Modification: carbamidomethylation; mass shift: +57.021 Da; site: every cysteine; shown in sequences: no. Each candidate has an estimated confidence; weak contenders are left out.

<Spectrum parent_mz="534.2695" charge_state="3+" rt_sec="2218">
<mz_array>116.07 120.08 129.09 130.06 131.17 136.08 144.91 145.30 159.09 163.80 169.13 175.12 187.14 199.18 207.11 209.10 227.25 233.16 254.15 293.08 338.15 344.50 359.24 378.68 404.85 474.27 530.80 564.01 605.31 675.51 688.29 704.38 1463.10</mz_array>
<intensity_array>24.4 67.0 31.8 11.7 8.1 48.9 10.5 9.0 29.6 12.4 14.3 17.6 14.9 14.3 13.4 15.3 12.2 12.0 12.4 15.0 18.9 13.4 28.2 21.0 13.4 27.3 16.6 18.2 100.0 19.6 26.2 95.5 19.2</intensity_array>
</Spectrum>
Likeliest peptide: AHEYWPLVMDIAR
Match probability: 99%
Mods: none
Monoisotopic mass: 1599.7868 Da
Bonds covered: 7 of 12
Measured neutral mass: 1599.787 Da
Stretches of unproven order: A1-H2, Y4-L7, I11-A12
Matched peaks: {"y5": 605.31, "y6": 704.38, "imm(Y)": 136.08, "imm(W)": 159.09, "y3": 359.24, "y4": 474.27, "b3": 338.15, "y1": 175.12, "b2": 209.10}

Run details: Source species: Musa AAB Group. Fruit pulp proteomes of two plantain banana cultivars were followed from bunch emergence to maturity to study starch and sugar synthesis and breakdown. Five plants per cultivar were sampled repeatedly, one fruit per plant, at successive weeks after bunch emergence (6 to 12 weeks analysed by proteomics), combined with metabolite quantification and flux modelling. Sample details: material: fruit pulp; extract: phenol extraction, ammonium acetate precipitation, tryptic digest. Enzyme: trypsin. Mass spectrometer: Q Exactive.